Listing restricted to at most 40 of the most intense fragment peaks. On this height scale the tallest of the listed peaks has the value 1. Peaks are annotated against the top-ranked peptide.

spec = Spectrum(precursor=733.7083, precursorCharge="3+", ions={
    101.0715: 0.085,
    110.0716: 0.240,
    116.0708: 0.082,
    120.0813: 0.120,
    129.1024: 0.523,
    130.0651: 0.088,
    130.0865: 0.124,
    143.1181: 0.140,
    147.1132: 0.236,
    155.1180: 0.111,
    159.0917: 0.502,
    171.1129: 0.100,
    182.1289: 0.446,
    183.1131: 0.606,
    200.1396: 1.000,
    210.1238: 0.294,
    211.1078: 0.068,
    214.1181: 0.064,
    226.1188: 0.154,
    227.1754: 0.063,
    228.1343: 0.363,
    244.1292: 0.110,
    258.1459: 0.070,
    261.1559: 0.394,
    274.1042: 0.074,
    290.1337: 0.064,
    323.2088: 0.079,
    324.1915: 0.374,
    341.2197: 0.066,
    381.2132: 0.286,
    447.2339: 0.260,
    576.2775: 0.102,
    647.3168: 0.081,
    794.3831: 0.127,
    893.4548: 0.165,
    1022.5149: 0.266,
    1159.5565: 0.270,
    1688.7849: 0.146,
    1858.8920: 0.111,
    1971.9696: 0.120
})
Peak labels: 147.1132: y1, 261.1559: y2, 447.2339: y3, 576.2775: y4, 647.3168: y5, 794.3831: y6, 893.4548: y7, 1159.5565: y9, 1688.7849: y14, 1858.8920: y16, 1971.9696: y17, 228.1343: b2, 341.2197: b3, 129.1024: y1-H2O, 130.0865: y1-NH3, 244.1292: y2-NH3, 210.1238: b2-H2O, 211.1078: b2-NH3, 323.2088: b3-H2O, 324.1915: b3-NH3, 381.2132: b4-NH3, 101.0715: a1, 200.1396: a2, 143.1181: internal-LG-CO, 171.1129: internal-LG, 258.1459: internal-GLS, 274.1042: internal-SAD, 110.0716: H immonium, 120.0813: F immonium, 159.0917: W immonium
Peptide matches:
1. QVLGLSADE[Methyl]LHEVFAEWNK - 55%
2. QVLGLSAD[Methyl]ELHEVFAEWNK - 25%
Protein: 6-phosphogluconate dehydrogenase, NADP(+)-dependent, decarboxylating (gndA, P80859)
Location: 205-223
Observed mass: 2198.103 Da

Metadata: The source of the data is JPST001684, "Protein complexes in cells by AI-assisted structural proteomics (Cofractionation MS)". Sample origin: Bacillus subtilis subsp. subtilis str. 168. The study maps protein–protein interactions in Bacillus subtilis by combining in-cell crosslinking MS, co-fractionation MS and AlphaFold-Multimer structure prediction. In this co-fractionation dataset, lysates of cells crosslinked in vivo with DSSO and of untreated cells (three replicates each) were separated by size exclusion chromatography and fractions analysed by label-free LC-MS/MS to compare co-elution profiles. Recorded for this sample: strain: 168. The protease used was trypsin. The instrument used was Q Exactive.